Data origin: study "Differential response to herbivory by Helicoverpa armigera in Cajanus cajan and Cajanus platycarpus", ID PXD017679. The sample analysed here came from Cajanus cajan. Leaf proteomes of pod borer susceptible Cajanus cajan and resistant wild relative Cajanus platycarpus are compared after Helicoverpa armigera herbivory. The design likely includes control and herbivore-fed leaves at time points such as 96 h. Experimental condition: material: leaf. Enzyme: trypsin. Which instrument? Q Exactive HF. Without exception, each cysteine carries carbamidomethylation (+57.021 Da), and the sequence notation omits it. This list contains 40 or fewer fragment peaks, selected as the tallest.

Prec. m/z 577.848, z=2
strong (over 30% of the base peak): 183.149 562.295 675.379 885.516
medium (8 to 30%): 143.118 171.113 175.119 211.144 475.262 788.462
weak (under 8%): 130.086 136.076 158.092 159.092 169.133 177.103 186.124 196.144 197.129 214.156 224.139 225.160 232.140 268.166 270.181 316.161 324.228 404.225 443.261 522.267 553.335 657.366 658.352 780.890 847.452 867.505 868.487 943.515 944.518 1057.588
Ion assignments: {"y1 +R": 175.12, "y4 +ASA": 404.23, "y5 +A": 475.26, "y6 +S": 562.30, "y7 +L": 675.38, "y8 +I": 788.46, "y9 +P": 885.52, "y9²⁺": 443.26, "b2 +GL": 171.11, "b3 +V": 270.18, "y1-NH3": 158.09, "y3-NH3": 316.16, "y7-H2O": 657.37, "y7-NH3": 658.35, "y9-H2O": 867.51, "y9-NH3": 868.49, "a2": 143.12, "internal VP-CO": 169.13, "internal PI-CO": 183.15, "internal VP": 197.13, "internal PI": 211.14, "internal PIL": 324.23, "internal PILSAA": 553.34}
ID: GLVPILSAASAR, probability 99%
Mods: none; Formula: C51H91N15O15; Calculated mass: 1153.6819 Da; Explained intensity: 91%; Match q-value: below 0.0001; Organism: Cajanus cajan; Precursor neutral mass: 1153.681 Da